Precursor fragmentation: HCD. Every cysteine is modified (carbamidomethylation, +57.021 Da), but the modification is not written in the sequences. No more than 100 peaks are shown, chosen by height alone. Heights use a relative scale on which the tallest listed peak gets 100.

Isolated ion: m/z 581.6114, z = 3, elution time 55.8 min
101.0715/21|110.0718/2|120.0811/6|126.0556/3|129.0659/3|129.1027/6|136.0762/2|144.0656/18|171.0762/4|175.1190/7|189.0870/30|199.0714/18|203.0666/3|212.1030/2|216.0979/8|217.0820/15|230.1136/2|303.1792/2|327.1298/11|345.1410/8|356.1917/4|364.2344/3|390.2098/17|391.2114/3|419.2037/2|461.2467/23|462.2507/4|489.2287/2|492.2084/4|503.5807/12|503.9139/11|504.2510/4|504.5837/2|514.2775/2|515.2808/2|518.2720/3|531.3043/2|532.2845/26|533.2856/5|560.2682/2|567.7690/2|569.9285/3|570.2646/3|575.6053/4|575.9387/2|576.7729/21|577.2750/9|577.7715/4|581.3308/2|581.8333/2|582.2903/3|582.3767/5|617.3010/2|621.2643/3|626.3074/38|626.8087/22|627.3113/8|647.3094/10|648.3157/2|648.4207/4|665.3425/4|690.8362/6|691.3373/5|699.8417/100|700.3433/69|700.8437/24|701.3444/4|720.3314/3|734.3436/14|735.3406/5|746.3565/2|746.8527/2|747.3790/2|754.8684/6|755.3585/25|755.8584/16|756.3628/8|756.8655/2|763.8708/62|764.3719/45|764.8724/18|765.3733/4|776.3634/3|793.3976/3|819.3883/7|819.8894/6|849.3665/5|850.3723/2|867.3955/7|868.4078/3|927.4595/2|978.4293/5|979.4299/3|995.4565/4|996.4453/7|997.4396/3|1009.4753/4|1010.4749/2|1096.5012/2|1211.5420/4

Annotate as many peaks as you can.
- 175.1190: y1
- 303.1792: y2
- 390.2098: y3
- 461.2467: y4
- 532.2845: y5
- 647.3094: y6
- 734.3436: y7
- 849.3665: y8
- 996.4453: y9
- 576.7729: y10++
- 626.3074: y11++
- 699.8417: y12++
- 763.8708: y13++
- 217.0820: b2
- 345.1410: b3
- 492.2084: b4
- 747.3790: b6
- 1009.4753: b8
- 1096.5012: b9
- 1211.5420: b10
- 514.2775: y5-H2O
- 978.4293: y9-H2O
- 567.7690: y10-H2O++
- 617.3010: y11-H2O++
- 690.8362: y12-H2O++
- 754.8684: y13-H2O++
- 755.3585: y13-NH3++
- 199.0714: b2-H2O
- 327.1298: b3-H2O
- 189.0870: a2
- 575.6053: p-H2O+++
- 203.0666: internal DS
- 212.1030: internal TQ-H2O
- 216.0979: internal SQ
- 230.1136: internal TQ
- 419.2037: internal RFD
- 518.2720: internal VRFD
- 531.3043: internal QFVR
- 101.0715: imm(Q)
- 120.0811: imm(F)
- 391.2114: y3 13C
- 462.2507: y4 13C
- 533.2856: y5 13C
- 575.9387: p-H2O+++ 13C
- 577.2750: y10++ 13C
- 577.7715: y10++ 13C2
- 626.8087: y11++ 13C
- 627.3113: y11++ 13C2
- 648.3157: y6 13C
- 691.3373: y12-H2O++ 13C
- 700.3433: y12++ 13C
- 700.8437: y12++ 13C2
- 701.3444: y12++ 13C3
- 735.3406: y7 13C
- 755.8584: y13-NH3++ 13C
- 756.3628: y13-NH3++ 13C2
- 756.8655: y13-NH3++ 13C3
- 764.3719: y13++ 13C
- 764.8724: y13++ 13C2
- 765.3733: y13++ 13C3
- 850.3723: y8 13C
- 979.4299: y9-H2O 13C
- 1010.4749: b8 13C

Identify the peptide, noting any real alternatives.
1) DTQFVRFDSDAASQR	0.99

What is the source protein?
HLA class I histocompatibility antigen, A alpha chain (HLA-A, P04439), residues 54 to 68.